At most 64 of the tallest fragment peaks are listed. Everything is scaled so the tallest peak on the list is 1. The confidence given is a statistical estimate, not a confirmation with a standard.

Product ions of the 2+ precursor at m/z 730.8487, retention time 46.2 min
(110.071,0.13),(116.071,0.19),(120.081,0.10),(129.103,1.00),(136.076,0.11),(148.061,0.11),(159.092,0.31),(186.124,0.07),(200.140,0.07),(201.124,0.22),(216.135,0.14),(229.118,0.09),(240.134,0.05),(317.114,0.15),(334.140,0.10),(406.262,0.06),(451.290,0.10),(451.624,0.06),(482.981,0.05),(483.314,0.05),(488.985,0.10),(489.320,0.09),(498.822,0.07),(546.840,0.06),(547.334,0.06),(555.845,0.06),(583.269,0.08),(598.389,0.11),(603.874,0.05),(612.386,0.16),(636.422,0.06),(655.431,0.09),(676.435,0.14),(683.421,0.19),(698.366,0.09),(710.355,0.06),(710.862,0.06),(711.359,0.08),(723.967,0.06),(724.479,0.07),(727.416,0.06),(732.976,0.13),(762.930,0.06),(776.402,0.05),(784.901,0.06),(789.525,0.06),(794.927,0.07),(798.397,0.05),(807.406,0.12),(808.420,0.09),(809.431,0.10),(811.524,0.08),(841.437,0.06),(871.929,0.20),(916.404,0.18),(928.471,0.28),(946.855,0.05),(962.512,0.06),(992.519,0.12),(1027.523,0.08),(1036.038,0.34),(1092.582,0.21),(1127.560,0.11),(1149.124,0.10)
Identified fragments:
148.06  y1 +E
334.14  y2 +W
916.40  y8
229.12  b2 +DL
1127.56  b11
201.12  a2
159.09  Imm-W
Potential peptides: {"DLTSKPPGTTEWE": "90%"}
PTMs: none; Chemical formula: C64H97N15O24; Calculated mass: 1459.6831 Da; Mass error: -0.2 ppm; Share of listed intensity explained: 15%; Cleavages seen: 4 of 12; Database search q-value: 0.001; Source protein: GMP synthase [glutamine-hydrolyzing] (GMPS, P49915); Protein positions: 681-693; Observed mass: 1459.683 Da; Residues whose order the peaks leave open: D1-L2, T3-K5, P6-E11

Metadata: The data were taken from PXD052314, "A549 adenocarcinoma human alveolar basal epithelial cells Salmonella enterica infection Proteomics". The study covers Escherichia coli and Homo sapiens. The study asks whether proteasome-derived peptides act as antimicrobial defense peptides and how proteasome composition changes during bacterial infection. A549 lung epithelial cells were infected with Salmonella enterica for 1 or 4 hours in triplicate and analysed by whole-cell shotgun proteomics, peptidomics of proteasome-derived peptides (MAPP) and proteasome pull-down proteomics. Sample details: strain: A549; material: cells. The analysis was done without digesting the sample with a protease. Peptides were fragmented with HCD and the spectra were recorded on Orbitrap Exploris 480.